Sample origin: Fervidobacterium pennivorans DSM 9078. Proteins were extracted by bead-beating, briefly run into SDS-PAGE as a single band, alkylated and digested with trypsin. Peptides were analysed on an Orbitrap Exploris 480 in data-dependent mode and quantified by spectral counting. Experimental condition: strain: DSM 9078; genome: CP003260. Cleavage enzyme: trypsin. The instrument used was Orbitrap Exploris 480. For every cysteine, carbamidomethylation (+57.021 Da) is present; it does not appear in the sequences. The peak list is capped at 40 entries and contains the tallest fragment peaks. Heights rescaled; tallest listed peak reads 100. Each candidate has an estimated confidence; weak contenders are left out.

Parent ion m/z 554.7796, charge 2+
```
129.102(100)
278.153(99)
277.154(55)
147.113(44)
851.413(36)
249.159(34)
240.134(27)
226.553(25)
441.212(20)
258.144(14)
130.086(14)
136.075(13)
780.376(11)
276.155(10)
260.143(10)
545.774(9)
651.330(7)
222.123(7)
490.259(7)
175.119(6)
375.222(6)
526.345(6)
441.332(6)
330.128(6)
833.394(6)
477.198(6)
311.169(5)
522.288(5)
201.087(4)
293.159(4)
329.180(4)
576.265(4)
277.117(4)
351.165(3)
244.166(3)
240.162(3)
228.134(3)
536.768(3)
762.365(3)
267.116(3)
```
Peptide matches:
  EKAEEFVEK (99%)
Modifications: none
Intensity explained: 50%
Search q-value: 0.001
Species: Fervidobacterium pennivorans
Residues whose order the peaks leave open: none
Fragment assignments:
m/z 129.102: y(1)-H2O
m/z 147.113: y(1)
m/z 851.413: y(7)
m/z 240.134: b(2)-H2O
m/z 258.144: b(2)
m/z 130.086: y(1)-NH3
m/z 780.376: y(6)
m/z 276.155: y(2)
m/z 545.774: precursor-H2O²⁺
m/z 651.330: y(5)
m/z 490.259: y(8)²⁺
m/z 375.222: y(3)
m/z 330.128: internal-AEE
m/z 833.394: b(7)
m/z 477.198: internal-AEEF
m/z 311.169: b(3)-H2O
m/z 522.288: y(4)
m/z 329.180: b(3)
m/z 762.365: y(6)-H2O